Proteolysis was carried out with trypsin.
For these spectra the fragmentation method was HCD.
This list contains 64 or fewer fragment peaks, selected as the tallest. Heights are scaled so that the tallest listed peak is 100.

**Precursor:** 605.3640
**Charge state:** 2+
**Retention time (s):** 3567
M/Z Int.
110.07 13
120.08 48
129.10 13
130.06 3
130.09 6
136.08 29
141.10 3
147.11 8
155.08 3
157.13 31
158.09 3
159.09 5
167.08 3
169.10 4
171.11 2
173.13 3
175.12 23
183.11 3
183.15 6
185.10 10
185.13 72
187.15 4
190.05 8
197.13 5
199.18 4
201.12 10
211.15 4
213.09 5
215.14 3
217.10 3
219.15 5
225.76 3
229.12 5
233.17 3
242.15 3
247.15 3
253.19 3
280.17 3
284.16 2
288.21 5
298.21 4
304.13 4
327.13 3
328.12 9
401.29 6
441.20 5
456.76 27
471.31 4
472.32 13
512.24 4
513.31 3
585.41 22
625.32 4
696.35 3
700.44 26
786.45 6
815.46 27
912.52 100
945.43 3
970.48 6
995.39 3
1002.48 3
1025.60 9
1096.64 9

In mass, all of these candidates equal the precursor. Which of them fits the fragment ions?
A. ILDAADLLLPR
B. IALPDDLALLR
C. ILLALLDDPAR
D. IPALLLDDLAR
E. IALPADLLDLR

Answer B: IALPDDLALLR. Ion types: b and y; matched: 2 for A, 14 for B, 2 for C, 4 for D and 9 for E.

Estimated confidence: 0.99
Peak assignments:
| m/z | ion |
|---|---|
| 157.13 | a2 |
| 158.09 | y1-NH3 |
| 175.12 | y1 |
| 183.15 | LP-CO internal |
| 185.13 | b2 |
| 201.12 | DL-CO internal |
| 211.15 | LP internal |
| 213.09 | PD internal |
| 229.12 | DL internal |
| 288.21 | y2 |
| 298.21 | b3 |
| 328.12 | PDD internal |
| 401.29 | y3 |
| 441.20 | LPDD internal |
| 456.76 | y8^2+ |
| 472.32 | y4 |
| 512.24 | PDDLA internal |
| 585.41 | y5 |
| 625.32 | b6 |
| 700.44 | y6 |
| 815.46 | y7 |
| 912.52 | y8 |
| 1025.60 | y9 |
| 1096.64 | y10 |